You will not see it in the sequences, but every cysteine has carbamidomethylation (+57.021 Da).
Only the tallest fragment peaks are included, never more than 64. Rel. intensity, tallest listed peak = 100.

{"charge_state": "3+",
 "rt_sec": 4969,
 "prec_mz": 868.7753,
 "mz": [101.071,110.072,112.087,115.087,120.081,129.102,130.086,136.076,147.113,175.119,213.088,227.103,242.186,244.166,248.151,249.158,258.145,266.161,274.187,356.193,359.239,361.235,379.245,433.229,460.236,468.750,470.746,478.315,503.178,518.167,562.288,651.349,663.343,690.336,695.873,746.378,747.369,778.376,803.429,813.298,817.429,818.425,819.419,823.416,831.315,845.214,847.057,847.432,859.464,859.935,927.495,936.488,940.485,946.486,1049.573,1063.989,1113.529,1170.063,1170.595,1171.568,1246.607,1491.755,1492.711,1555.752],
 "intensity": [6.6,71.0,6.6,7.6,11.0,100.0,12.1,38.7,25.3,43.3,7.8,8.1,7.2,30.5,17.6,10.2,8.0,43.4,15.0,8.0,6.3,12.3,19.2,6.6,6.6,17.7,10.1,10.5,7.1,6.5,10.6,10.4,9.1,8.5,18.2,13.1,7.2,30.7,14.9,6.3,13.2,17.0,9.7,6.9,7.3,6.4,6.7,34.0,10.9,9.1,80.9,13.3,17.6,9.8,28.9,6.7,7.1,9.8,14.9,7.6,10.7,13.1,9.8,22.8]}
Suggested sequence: HKLVSDGQALPEM(+15.99)EIHLQTNAEK (confidence 99%)
Theoretical neutral mass: 2603.3014 Da | Intensity explained: 57% | Backbone bonds with an ion: 11 of 22 | Protein match: Heat shock protein 75 kDa, mitochondrial (TRAP1, Q12931) | Protein positions: 129-151 | Species: Homo sapiens | Measured neutral mass: 2603.304 Da | Residues whose order the peaks leave open: H1-K2, S5-Q8, P11-I15, T19-E22
Peaks accounted for: [(147.113, "y1+ +K"), (562.288, "y5+"), (690.336, "y6+ +Q"), (803.429, "y7+ +L"), (940.485, "y8+ +H"), (470.746, "y8++"), (1555.752, "y13+"), (778.376, "y13++"), (1063.989, "y19++"), (1113.529, "y20++ +V"), (1170.063, "y21++ +L"), (266.161, "b2+ +HK"), (379.245, "b3+ +L"), (478.315, "b4+ +V"), (433.229, "b8++"), (936.488, "b9+ +A"), (468.750, "b9++"), (1049.573, "b10+ +L"), (129.102, "y1-H2O+"), (130.086, "y1-NH3+"), (258.145, "y2-H2O+"), (746.378, "y13-CH4SO++"), (248.151, "b2-H2O+"), (361.235, "b3-H2O+"), (663.343, "b6-NH3+"), (847.432, "b8-H2O+"), (460.236, "b9-NH3++"), (227.103, "int PE"), (242.186, "int KL"), (503.178, "int PEM(+15.99)E"), (101.071, "immonium Q"), (110.072, "immonium H")]

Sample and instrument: Organism of origin: Homo sapiens. Experimental condition: strain: primary erythroid progenitor (CFU-E) cells; material: whole cell lysate; clinical group: healthy donor; treatment: unstimulated, growth factor deprived; method: label-free LC-MS/MS, Q Exactive. Enzymatic digestion was performed using trypsin. Ion dissociation was performed by HCD.